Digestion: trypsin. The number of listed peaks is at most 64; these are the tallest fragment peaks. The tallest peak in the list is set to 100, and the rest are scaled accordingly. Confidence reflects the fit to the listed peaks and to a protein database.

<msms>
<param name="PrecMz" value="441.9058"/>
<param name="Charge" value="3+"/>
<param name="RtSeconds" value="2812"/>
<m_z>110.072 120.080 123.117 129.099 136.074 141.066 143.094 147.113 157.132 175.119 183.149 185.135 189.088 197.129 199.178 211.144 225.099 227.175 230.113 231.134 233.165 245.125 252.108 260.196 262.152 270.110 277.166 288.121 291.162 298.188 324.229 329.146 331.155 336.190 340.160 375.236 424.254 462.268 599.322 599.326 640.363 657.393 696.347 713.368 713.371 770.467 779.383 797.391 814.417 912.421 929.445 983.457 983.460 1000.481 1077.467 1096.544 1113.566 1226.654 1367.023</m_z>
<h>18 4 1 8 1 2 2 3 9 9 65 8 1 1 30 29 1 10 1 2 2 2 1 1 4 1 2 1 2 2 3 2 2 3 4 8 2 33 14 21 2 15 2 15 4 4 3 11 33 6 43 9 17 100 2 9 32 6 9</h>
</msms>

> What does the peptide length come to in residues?
Residues: 12.

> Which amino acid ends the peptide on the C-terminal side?
R (arginine).

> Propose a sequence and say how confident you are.
PLIADTNHSLSR (98%)

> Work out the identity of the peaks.
110.072 = Imm-H, 175.119 = y1, 183.149 = a2, 211.144 = b2, 225.099 = internal HS, 227.175 = internal LI, 245.125 = y2-NH3, 252.108 = internal NH, 262.152 = y2, 270.110 = internal ADT-H2O, 288.121 = internal ADT, 291.162 = y5-H2O²⁺, 324.229 = b3, 375.236 = y3, 462.268 = y4, 599.326 = y5, 696.347 = y6-NH3, 713.368 = y6, 797.391 = y7-NH3, 814.417 = y7, 912.421 = y8-NH3, 929.445 = y8, 983.457 = y9-NH3, 1000.481 = y9, 1096.544 = y10-NH3, 1113.566 = y10, 1226.654 = y11

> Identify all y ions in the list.
y1, y2, y3, y4, y5, y6, y7, y8, y9, y10 and y11.

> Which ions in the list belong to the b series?
b2 and b3.

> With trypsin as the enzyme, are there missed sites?
None.